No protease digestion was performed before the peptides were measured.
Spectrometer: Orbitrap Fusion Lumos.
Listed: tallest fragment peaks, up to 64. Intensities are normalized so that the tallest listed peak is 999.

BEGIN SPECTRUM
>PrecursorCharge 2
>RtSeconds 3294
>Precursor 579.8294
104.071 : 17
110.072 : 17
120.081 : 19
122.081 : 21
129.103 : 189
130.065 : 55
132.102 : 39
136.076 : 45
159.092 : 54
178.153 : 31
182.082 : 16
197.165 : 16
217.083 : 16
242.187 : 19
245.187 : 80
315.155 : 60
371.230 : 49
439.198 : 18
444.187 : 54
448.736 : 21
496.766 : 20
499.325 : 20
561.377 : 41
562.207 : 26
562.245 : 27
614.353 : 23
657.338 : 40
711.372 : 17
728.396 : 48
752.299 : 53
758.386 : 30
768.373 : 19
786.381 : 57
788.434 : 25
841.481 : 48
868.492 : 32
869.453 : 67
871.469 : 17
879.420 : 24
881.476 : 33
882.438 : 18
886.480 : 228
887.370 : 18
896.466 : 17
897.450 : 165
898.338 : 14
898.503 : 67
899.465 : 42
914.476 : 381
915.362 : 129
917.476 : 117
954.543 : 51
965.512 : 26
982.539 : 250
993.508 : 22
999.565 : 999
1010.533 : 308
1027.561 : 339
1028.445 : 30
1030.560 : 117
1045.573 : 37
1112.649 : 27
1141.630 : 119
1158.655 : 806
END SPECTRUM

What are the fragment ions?
y1	132.10
W immonium	159.09
b2	242.19
y2	245.19
b3	371.23
b7-H2O 2+	448.74
b4	499.33
b5	614.35
b6-NH3	711.37
b6	728.40
y6	788.43
a7	886.48
b7-H2O	896.47
b7-NH3	897.45
y7-H2O	899.47
b7	914.48
y7	917.48
a8	999.57
b8-NH3	1010.53
b8	1027.56
y8	1030.56
precursor	1158.66

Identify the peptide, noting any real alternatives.
KLEKDNWLL (0.99)

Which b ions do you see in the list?
b2, b3, b4, b5, b6, b7 and b8.